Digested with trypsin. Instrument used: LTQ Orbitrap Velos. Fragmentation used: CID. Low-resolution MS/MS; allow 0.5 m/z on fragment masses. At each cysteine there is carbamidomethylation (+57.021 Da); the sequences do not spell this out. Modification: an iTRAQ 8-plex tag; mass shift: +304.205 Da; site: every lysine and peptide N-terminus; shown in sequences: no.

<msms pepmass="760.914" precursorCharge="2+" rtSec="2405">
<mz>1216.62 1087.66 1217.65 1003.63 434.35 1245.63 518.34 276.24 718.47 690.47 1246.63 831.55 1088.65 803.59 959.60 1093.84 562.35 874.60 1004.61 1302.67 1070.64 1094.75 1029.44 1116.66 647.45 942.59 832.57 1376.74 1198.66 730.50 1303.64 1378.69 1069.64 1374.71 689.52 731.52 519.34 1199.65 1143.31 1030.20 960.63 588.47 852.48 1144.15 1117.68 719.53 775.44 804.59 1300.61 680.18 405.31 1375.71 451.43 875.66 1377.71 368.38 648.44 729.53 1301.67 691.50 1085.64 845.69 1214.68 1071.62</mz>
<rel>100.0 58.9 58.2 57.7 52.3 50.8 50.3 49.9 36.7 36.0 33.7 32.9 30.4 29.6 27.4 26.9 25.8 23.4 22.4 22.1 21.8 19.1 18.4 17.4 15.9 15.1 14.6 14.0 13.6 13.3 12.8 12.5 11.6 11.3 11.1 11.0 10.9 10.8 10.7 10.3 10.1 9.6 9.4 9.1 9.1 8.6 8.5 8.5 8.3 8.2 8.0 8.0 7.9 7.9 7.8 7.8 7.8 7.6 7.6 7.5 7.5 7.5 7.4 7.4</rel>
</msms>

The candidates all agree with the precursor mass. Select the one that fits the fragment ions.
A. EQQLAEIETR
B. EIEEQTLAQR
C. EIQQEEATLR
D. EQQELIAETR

Select A (EQQLAEIETR).

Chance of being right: 0.99
Assignments:
276.24: y2
405.31: y3
434.35: b1
518.34: y4
519.34: y4+i
562.35: b2
647.45: y5
648.44: y5+i
690.47: b3
691.50: b3+i
718.47: y6
719.53: y6+i
803.59: b4
804.59: b4+i
831.55: y7
832.57: y7+i
874.60: b5
875.66: b5+i
942.59: y8-NH3
959.60: y8
960.63: y8+i
1003.63: b6
1004.61: b6+i
1069.64: y9-H2O
1070.64: y9-NH3
1071.62: y9-NH3+i
1087.66: y9
1088.65: y9+i
1116.66: b7
1117.68: b7+i
1245.63: b8
1246.63: b8+i